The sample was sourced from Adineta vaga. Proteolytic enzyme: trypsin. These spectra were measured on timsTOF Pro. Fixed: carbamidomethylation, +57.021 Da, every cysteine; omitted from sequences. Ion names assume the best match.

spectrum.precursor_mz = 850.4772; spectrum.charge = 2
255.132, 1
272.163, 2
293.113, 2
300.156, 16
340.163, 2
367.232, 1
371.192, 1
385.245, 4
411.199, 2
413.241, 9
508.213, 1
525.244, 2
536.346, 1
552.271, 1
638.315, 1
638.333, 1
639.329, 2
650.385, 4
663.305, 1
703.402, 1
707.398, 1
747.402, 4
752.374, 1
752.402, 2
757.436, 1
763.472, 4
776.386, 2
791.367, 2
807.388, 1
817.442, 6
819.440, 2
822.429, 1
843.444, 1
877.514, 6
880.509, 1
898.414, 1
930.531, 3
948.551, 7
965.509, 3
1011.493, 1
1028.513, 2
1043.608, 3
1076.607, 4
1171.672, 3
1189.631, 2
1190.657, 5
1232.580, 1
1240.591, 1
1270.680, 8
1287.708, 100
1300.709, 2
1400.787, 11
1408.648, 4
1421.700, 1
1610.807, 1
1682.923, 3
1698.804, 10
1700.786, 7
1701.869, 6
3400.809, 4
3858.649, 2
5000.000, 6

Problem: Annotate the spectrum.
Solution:
m/z 1287.708: y11
m/z 300.156: b3
m/z 1400.787: y12
m/z 413.241: b4
m/z 1270.680: y11-17
m/z 948.551: y8
m/z 877.514: y7
m/z 1190.657: y10
m/z 650.385: y5
m/z 1076.607: y9
m/z 763.472: y6
m/z 385.245: a4
m/z 340.163: PNQ internal
m/z 752.402: b7
m/z 272.163: a3
m/z 525.244: PNQAN internal
m/z 411.199: PNQA internal
m/z 536.346: y4
m/z 757.436: y13^2

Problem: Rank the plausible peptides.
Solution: ADLLPNQANINYLLK
Confidence: almost certain

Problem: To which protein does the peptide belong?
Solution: Uncharacterized protein (EDS130_LOCUS31519, A0A815Z700, Adineta ricciae), residues 219 to 233; number of other genes with the same peptide: 7.

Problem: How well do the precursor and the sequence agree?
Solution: Error in ppm: +5.5 (calculated m/z 850.4725).

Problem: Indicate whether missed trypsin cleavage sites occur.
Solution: Missed sites: 0.